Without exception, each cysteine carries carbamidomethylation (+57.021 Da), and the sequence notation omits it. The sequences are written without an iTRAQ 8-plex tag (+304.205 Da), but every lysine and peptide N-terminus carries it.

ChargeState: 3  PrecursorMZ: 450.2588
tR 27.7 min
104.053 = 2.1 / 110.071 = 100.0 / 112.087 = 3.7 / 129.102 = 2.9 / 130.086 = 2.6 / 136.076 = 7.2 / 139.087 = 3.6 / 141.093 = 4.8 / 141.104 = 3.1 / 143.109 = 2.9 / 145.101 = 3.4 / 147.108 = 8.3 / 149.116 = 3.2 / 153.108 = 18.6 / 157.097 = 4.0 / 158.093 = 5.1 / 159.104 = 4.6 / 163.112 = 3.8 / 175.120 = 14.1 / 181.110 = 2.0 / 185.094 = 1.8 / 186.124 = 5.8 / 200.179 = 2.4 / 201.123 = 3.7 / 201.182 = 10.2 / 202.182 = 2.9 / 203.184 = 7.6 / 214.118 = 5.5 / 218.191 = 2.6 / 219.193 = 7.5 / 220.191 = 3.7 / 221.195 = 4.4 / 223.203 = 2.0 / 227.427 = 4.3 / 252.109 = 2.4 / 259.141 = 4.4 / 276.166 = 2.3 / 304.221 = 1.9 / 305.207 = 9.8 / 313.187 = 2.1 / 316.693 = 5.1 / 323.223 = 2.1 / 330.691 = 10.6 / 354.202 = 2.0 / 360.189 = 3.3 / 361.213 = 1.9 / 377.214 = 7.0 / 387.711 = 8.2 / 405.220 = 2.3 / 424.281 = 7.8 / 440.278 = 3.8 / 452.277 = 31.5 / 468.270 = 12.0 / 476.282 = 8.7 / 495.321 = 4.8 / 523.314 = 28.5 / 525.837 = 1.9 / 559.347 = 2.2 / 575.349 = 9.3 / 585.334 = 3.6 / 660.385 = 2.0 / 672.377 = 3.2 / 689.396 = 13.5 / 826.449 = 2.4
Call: FAHNVVTTR
P(correct): 99%
Alternatives: -
Modified residues: only the fixed ones
Formula: C53[13C]7H97N18[15N]O16
Calculated mass: 1347.7566 Da
Error: -1.5 ppm
Cleavages seen: 8 of 8
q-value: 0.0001
Peaks accounted for:
110.07,Imm-H
112.09,Imm-R-NH3
158.09,y1-NH3
175.12,y1
186.12,internal-NV-CO
201.12,internal-VT
214.12,internal-NV
252.11,internal-HN
259.14,y2-NH3
276.17,y2
313.19,internal-NVV
330.69,b3++
360.19,y3-NH3
377.21,y3
387.71,b4++
405.22,y7-NH3++
424.28,a1
452.28,b1
476.28,y4
495.32,a2
523.31,b2
575.35,y5
660.39,b3
672.38,y6-NH3
689.40,y6
826.45,y7

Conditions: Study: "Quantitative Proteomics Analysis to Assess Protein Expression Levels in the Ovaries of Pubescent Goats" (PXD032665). The sample was sourced from Capra hircus. Experimental condition: strain: Anhui white goat; material: ovary; itraq mix: prepubertal and pubertal ovaries. The proteins had been digested by trypsin. The data come from Q Exactive HF.